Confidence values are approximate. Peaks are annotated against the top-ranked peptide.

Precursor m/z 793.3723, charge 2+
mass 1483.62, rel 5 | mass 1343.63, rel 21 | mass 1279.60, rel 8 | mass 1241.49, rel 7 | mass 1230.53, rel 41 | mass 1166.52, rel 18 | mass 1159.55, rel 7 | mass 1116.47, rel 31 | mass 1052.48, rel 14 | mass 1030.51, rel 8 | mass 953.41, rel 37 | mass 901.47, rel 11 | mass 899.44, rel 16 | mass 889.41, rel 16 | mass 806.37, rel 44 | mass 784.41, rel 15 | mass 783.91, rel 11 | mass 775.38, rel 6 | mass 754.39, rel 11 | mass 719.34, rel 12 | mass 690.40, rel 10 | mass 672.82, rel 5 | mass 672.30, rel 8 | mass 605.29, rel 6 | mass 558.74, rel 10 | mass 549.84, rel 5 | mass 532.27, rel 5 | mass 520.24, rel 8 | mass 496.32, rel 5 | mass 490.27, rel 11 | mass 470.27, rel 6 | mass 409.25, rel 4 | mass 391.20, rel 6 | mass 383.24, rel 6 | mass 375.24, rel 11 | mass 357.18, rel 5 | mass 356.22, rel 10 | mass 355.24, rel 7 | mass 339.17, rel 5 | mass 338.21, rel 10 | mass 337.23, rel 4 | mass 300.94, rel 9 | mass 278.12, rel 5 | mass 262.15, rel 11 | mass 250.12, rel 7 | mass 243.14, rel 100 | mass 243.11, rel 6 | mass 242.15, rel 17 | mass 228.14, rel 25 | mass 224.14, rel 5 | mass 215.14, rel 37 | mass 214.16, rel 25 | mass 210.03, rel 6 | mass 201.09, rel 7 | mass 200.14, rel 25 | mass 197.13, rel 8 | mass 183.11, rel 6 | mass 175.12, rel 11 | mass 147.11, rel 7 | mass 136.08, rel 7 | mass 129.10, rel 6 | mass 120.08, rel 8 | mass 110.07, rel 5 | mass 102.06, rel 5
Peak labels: y_1 (175.12) | y_2 (262.15) | y_3 (375.24) | y_4 (490.27) | y_5 (605.29) | y_6 (719.34) | y_7 (806.37) | y_8 (953.41) | y_9 (1116.47) | y_9++ (558.74) | y_10 (1230.53) | y_11++ (672.30) | b_2 (243.14) | b_3 (356.22) | b_4 (470.27) | y_8-CH4SO (889.41) | y_9-CH4SO (1052.48) | y_10-CH4SO (1166.52) | y_11-CH4SO (1279.60) | b_3-H2O (338.21) | a_2 (215.14) | internal IN-CO (200.14) | internal IN (228.14) | internal NY-CO (250.12) | internal NY (278.12) | internal EIN-H2O (339.17) | internal EIN (357.18) | internal INY (391.20) | internal EINY (520.24) | E immonium (102.06) | Y immonium (136.08)
First choice: IEINYM[Oxidation]SNDDLSR
Match probability: 0.99
Not ruled out: n/a
PTMs: oxidation on M6
Elemental formula: C65H104N18O26S
Theoretical neutral mass: 1584.7090 Da
Explained intensity: 66%
Neutral mass: 1584.730 Da

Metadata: enzyme=trypsin. Setup: Q Exactive HF-X, HCD.